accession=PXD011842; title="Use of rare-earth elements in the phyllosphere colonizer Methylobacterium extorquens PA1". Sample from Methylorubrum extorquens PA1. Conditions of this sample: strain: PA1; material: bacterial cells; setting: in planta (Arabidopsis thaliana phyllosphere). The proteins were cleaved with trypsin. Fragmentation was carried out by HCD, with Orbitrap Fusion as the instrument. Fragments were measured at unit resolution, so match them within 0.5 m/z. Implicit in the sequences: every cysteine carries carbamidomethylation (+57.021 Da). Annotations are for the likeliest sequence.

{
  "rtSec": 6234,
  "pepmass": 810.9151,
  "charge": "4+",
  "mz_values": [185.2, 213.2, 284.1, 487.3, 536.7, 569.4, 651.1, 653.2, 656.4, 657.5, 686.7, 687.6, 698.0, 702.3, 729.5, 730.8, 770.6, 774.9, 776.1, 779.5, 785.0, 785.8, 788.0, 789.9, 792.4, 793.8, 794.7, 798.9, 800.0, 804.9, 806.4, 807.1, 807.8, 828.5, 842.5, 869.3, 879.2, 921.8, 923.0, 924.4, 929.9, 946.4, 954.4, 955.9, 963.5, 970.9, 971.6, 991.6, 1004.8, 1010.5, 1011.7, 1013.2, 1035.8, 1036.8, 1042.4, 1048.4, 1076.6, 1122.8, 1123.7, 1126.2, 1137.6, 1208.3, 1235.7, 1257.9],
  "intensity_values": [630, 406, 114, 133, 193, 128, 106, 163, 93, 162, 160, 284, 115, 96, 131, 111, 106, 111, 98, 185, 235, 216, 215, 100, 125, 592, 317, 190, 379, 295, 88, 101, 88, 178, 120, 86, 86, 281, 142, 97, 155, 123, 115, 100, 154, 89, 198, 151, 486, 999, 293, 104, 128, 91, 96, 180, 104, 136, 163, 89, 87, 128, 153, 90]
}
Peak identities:
m/z 487.3: y4
m/z 729.5: y6
m/z 828.5: y7
m/z 991.6: y8
m/z 1122.8: y9
m/z 1235.7: y10
m/z 785.0: y13^2
m/z 842.5: y14^2
m/z 921.8: y16^2
m/z 970.9: y17^2
m/z 1035.8: y18^2
m/z 1010.5: y27^3
m/z 213.2: b2
m/z 284.1: b3
m/z 651.1: b12^2
m/z 779.5: b15^2
m/z 770.6: b15-H2O^2
m/z 185.2: a2
Proposed sequence: VLAATFNHDTTEVSADPVHLMYVLEQAIR
Conf.: near certain
Mods: none | Share of listed intensity explained: 36% | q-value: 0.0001 | Protein's organism: Methylorubrum extorquens | Observed mass: 3239.631 Da | Residues whose order the peaks leave open: V1-L2, A4-T11, S14-A15, P17-H19, L24-E25, Q26-R29